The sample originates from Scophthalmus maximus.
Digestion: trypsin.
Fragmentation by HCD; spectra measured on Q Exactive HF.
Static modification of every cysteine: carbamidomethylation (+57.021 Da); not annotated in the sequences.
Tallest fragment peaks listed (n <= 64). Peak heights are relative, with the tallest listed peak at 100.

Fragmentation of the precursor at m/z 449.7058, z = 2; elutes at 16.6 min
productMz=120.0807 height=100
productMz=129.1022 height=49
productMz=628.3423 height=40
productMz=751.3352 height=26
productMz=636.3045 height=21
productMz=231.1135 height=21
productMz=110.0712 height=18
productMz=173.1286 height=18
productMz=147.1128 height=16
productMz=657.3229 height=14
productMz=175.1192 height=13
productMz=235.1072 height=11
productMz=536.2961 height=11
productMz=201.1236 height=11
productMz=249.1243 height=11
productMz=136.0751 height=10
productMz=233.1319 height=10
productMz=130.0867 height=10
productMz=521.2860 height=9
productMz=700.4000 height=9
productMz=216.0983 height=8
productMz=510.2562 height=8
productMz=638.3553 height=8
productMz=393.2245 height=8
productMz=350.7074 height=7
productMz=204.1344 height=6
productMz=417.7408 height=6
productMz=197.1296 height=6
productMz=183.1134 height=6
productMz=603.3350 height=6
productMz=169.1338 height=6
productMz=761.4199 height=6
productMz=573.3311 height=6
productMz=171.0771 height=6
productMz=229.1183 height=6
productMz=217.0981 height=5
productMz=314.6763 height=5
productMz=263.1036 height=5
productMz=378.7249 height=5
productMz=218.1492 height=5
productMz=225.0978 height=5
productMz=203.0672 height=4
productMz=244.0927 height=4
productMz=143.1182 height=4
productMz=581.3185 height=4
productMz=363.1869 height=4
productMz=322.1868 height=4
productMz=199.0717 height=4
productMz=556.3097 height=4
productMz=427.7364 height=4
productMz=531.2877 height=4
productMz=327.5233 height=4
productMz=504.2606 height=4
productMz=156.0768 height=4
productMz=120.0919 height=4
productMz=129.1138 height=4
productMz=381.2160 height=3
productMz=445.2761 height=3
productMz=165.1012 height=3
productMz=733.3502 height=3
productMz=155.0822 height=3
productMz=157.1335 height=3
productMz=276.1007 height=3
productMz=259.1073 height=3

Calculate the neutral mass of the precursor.
897.397 Da, i.e. (m/z − 1.00728) × 2.

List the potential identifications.
1. FDDQAFR, high, 99%

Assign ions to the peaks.
Imm-F 120.0807
Imm-R 129.1138
y1 175.1192
a2 235.1072
b2 263.1036
y2 322.1868
y3 393.2245
y4-NH3 504.2606
y4 521.2860
y5 636.3045
y6 751.3352

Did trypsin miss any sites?
No missed cleavages.

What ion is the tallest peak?
The peak at m/z 120.0807 belongs to Imm-F, i.e. the immonium ion of phenylalanine.

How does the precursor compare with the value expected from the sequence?
Against the calculated m/z of 449.7063, the error is -1.1 ppm.

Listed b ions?
b2.